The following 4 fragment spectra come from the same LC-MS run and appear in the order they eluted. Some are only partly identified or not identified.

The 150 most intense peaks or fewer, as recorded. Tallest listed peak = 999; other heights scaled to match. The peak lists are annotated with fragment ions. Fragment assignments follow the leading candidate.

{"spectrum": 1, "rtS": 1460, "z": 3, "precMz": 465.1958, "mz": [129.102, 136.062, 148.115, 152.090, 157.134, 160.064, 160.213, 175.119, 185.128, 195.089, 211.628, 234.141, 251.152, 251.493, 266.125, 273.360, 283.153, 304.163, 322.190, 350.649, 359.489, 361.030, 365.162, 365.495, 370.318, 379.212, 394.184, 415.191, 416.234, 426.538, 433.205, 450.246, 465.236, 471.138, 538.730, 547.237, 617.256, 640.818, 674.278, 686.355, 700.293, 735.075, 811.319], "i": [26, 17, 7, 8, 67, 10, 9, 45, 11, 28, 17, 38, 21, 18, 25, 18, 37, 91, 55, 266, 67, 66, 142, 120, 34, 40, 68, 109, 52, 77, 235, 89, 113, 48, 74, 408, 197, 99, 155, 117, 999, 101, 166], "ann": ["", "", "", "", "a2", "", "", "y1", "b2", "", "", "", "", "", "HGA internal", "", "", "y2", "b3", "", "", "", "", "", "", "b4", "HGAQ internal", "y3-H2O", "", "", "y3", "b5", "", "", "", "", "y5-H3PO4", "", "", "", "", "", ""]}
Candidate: ALHGAQTS[+79.9663]DEER
P(correct): 0.85
Other contenders: ALHGAQT[+79.9663]SDEER [0.10]
Formula: C52H85N18O25P | Backbone bonds with an ion: 7 of 11 | Neutral mass: 1392.566 Da

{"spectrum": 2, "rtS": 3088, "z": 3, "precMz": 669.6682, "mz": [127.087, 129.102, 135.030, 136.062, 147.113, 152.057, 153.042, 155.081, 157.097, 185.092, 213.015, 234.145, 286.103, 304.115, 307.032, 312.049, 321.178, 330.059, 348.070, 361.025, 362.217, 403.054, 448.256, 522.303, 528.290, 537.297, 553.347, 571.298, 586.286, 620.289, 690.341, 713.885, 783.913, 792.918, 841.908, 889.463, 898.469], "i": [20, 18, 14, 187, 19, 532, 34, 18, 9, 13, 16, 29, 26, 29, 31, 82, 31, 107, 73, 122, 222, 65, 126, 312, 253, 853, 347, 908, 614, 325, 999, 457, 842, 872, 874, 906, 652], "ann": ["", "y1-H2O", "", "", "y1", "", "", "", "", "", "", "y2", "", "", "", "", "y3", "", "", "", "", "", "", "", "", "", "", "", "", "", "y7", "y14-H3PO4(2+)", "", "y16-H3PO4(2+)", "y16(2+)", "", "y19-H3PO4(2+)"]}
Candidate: LGGPSASLRPLTS[+79.9663]PSANSSK
P(correct): 0.70
Other contenders: LGGPSASLRPLT[+79.9663]SPSANSSK [0.15]
Neutral mass: 2005.983 Da

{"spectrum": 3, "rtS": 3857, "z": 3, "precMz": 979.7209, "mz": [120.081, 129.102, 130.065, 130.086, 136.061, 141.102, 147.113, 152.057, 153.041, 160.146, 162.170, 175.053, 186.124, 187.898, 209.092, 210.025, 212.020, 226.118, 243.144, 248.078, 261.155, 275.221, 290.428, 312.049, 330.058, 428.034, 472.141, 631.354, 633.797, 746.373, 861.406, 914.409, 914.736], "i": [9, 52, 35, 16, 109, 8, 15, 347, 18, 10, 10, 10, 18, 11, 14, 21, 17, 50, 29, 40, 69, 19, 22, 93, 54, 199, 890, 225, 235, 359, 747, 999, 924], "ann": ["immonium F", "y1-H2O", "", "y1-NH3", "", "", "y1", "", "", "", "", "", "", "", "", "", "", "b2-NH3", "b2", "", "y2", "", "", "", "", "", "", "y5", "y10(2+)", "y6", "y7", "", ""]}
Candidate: KNT[+79.9663]FTAWS[+79.9663]EEDSDYEIDDRDVNK
P(correct): 0.20
Other contenders: KNT[+79.9663]FTAWSEEDS[+79.9663]DYEIDDRDVNK [0.15]; KNTFTAWS[+79.9663]EEDS[+79.9663]DYEIDDRDVNK [0.15]; KNTFT[+79.9663]AWS[+79.9663]EEDSDYEIDDRDVNK [0.15]
Neutral mass: 2936.141 Da

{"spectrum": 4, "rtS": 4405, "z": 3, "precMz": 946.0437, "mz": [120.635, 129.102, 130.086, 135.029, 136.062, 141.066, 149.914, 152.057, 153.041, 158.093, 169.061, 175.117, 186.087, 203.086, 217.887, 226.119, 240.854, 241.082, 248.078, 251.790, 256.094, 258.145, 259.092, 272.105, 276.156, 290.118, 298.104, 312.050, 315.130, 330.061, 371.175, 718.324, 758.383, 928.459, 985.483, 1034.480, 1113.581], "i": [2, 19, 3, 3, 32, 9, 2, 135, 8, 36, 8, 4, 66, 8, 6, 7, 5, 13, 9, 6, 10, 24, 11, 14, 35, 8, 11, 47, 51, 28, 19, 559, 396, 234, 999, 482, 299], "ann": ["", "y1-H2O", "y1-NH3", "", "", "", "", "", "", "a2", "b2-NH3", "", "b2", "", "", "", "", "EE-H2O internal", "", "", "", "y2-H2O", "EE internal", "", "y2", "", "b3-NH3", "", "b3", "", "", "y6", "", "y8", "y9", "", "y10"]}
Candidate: NAEEEDS[+79.9663]AS[+79.9663]DSELWKGPLPETDEK
P(correct): 0.30
Other contenders: NAEEEDSAS[+79.9663]DS[+79.9663]ELWKGPLPETDEK [0.30]; NAEEEDS[+79.9663]ASDS[+79.9663]ELWKGPLPETDEK [0.30]
Neutral mass: 2835.109 Da

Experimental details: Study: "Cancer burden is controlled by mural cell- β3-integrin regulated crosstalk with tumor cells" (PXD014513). The origin of the sample is Mus musculus. Conditions of this sample: extract: TiO2 phosphopeptide enrichment. Enzyme: trypsin. Recorded on Q Exactive Plus.